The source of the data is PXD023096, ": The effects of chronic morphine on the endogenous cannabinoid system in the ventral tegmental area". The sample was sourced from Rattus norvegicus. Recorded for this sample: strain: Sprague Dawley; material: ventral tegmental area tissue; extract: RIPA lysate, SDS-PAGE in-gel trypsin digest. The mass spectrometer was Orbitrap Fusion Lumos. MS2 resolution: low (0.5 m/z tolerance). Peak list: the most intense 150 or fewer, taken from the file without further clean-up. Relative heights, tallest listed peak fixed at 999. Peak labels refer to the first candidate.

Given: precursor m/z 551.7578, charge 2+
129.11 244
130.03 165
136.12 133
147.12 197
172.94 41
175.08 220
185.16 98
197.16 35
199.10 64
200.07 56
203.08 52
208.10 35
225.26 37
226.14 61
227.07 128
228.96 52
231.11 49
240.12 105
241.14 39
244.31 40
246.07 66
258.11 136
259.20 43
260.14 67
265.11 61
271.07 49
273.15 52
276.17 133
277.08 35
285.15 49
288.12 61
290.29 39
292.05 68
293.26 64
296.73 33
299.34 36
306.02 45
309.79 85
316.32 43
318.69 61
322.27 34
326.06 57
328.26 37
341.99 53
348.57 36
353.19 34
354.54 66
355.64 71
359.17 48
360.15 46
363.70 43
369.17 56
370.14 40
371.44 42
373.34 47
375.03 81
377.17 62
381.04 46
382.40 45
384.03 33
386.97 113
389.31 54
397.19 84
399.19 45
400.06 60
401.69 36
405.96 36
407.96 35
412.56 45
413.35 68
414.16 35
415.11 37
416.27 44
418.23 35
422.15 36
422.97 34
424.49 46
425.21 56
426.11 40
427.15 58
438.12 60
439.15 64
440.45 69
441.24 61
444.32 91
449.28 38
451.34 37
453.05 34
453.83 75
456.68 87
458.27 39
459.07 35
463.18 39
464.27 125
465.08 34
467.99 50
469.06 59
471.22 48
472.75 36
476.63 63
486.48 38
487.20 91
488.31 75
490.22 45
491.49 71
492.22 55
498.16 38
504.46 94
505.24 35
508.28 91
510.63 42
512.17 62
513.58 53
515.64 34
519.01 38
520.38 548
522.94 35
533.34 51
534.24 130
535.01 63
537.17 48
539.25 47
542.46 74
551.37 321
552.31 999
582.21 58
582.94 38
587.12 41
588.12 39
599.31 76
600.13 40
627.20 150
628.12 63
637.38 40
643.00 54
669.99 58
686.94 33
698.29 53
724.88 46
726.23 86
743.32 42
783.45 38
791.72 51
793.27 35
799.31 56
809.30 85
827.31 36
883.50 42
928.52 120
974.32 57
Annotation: y1 = 147.12, y3 = 377.17, b5 = 627.20, b6 = 726.23, y1-H2O = 129.11, y3-H2O = 359.17, y4-H2O = 458.27, a4 = 418.23, b2-H2O or y2-H2O = 258.11, y2 or b2 = 276.17, b7-H2O or y7-H2O = 809.30, b5 M+1 = 628.12
Possible identities: {"FQVAT[Phospho]VTEK": "45%", "QFMLNT[Phospho]LR": "15%"}
More than one peptide fits the precursor and some of the fragments.
Precursor neutral mass: 1101.501 Da